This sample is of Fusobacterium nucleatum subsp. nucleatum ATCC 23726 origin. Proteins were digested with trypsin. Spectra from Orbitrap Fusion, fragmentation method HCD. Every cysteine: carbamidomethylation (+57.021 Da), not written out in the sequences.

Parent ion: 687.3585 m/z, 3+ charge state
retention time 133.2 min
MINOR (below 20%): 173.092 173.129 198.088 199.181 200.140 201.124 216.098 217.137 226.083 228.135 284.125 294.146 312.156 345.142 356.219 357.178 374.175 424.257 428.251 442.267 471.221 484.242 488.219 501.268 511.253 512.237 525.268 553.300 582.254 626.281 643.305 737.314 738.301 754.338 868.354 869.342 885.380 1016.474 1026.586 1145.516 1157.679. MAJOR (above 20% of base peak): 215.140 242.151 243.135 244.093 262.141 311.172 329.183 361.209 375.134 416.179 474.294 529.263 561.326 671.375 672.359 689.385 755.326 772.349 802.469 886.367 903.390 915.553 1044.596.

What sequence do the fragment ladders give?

At charge 3+, a precursor m/z of 687.3585 gives a neutral mass of 2059.054 Da.

y ladder from the C-terminus, baseline water + proton = 19.018:
y2 262.141: +243.123 = possibly D + K, or R + S
y3 361.209: +99.068 = V
y4 474.294: +113.085 = L/I
y5 561.326: +87.032 = S
y6 689.385: +128.059 = Q
y7 802.469: +113.084 = L/I
y8 915.553: +113.084 = L/I
y9 1044.596: +129.043 = E
y10 1157.679: +113.083 = L/I
Delta (MH+ - last y): 902.38 = an unassigned stretch

For the b series, read from the N-terminus and start from a proton (1.007):
b2 173.092: +172.085 = possibly A + T
b4 416.179: +243.087 = possibly D + Q, or E + N, or G + W
b5 529.263: +113.084 = L/I
b6 643.305: +114.042 = N
b7 772.349: +129.044 = E
b8 903.390: +131.041 = M
b9 1016.474: +113.084 = L/I
b10 1145.516: +129.042 = E

Result: [gap 172.085][gap 243.087]LNEMLELLQSLV[gap 243.123], incomplete where a mass is shown. I and L are not distinguished.

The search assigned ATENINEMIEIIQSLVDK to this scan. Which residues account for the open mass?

172.085 = AT (calculated 172.085)
243.087 = EN (calculated 243.086)
243.123 = DK (calculated 243.122)
The whole peptide comes to 2059.051 Da, against 2059.054 measured.

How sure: very strong, 99%
Labelled peaks: 262.141 [y2]; 361.209 [y3]; 474.294 [y4]; 561.326 [y5]; 689.385 [y6]; 802.469 [y7]; 915.553 [y8]; 1044.596 [y9]; 1157.679 [y10]; 173.092 [b2]; 416.179 [b4]; 529.263 [b5]; 643.305 [b6]; 772.349 [b7]; 903.390 [b8]; 1016.474 [b9]; 1145.516 [b10]; 671.375 [y6-18]; 672.359 [y6-17]; 1026.586 [y9-18]; 284.125 [b3-18]; 511.253 [b5-18]; 512.237 [b5-17]; 626.281 [b6-17]; 754.338 [b7-18]; 755.326 [b7-17]; 885.380 [b8-18]; 886.367 [b8-17]; 501.268 [a5]; 173.129 [int. SL-28]; 198.088 [int. QS-18]; 200.140 [int. NI-28]; 201.124 [int. SL]; 215.140 [int. IE-28]; 216.098 [int. QS]; 226.083 [int. EN-18]; 228.135 [int. NI]; 242.151 [int. IQ]; 243.135 [int. IE]; 244.093 [int. EN]; 311.172 [int. IQS-18]; 329.183 [int. IQS]; 345.142 [int. TEN]; 356.219 [int. IEI]; 357.178 [int. ENI]; 374.175 [int. EMI]; 375.134 [int. NEM]; 428.251 [int. QSLV]; 442.267 [int. IIQS]; 471.221 [int. ENIN]; 488.219 [int. INEM]